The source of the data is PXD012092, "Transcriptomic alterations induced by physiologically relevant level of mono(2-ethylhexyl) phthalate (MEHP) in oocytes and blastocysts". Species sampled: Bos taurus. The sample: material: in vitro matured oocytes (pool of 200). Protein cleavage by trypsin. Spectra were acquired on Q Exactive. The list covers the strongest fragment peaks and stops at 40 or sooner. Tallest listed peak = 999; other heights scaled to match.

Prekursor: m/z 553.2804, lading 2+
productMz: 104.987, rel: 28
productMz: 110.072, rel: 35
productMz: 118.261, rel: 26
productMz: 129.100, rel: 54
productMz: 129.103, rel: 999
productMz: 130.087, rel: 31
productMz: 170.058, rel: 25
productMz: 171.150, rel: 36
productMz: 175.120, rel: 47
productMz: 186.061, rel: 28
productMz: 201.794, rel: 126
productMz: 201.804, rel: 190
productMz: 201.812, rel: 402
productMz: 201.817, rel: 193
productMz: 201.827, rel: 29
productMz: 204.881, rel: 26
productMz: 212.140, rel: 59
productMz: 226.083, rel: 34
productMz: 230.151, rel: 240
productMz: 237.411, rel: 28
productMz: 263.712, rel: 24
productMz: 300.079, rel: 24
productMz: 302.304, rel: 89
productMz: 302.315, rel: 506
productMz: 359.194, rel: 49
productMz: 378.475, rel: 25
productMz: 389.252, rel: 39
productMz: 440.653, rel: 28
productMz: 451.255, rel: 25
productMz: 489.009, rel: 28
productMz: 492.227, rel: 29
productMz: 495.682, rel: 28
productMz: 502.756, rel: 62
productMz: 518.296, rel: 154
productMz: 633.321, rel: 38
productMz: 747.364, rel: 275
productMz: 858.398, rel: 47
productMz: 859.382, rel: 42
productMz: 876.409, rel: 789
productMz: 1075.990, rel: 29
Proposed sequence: TKENDELTR (confident)
Calculated mass: 1104.5411 Da | Precursor error: +4.6 ppm | Species: Bos taurus | Precursor neutral mass: 1104.546 Da
Explained peaks: 175.120: y1; 212.140: b2-18; 230.151: b2; 359.194: b3; 389.252: y3; 502.756: y8(2+); 518.296: y4; 633.321: y5; 747.364: y6; 858.398: y7-18; 859.382: y7-17; 876.409: y7